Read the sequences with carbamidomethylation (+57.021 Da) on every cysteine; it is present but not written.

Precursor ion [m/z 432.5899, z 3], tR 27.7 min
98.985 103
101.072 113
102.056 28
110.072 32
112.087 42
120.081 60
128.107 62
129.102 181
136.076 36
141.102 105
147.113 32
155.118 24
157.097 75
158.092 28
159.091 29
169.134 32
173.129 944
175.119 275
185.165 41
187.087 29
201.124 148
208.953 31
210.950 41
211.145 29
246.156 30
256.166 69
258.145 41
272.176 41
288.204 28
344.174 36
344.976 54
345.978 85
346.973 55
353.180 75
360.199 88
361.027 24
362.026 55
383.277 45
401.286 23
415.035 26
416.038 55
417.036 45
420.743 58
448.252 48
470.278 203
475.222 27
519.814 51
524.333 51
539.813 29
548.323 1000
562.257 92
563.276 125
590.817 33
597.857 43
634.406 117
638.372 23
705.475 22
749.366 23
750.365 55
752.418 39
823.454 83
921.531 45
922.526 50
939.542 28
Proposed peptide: TVGVVANNPLRR, 99%
Mods: none; Calculated mass: 1294.7470 Da; Share of listed intensity explained: 62%; Bond coverage: 6 of 11; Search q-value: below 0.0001; Protein: Propionyl-CoA carboxylase beta chain 6 (PCCase) (Propanoyl-CoA:carbon dioxide ligase) (pccB, Q0RE10); Location: 270-281; Organism: Frankia alni; Residues whose order the peaks leave open: A6-R11
What each peak is: 112.09 imm R-NH3, 129.10 internal-VG-CO, 157.10 internal-VG, 158.09 y1-NH3, 173.13 a2, 175.12 y1, 201.12 b2, 211.15 internal-PL, 256.17 internal-VGV, 258.15 b3, 420.74 y7(2+), 470.28 y8(2+), 519.81 y9(2+), 524.33 y4-NH3, 539.81 y10-NH3(2+), 548.32 y10(2+), 597.86 y11(2+), 638.37 y5-NH3, 752.42 y6-NH3, 823.45 y7-NH3, 922.53 y8-NH3, 939.54 y8

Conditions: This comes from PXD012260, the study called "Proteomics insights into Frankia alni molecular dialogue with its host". Species sampled: Frankia alni ACN14a. Recorded for this sample: strain: ACN14a. The digesting enzyme was trypsin. Spectrometer: Q Exactive.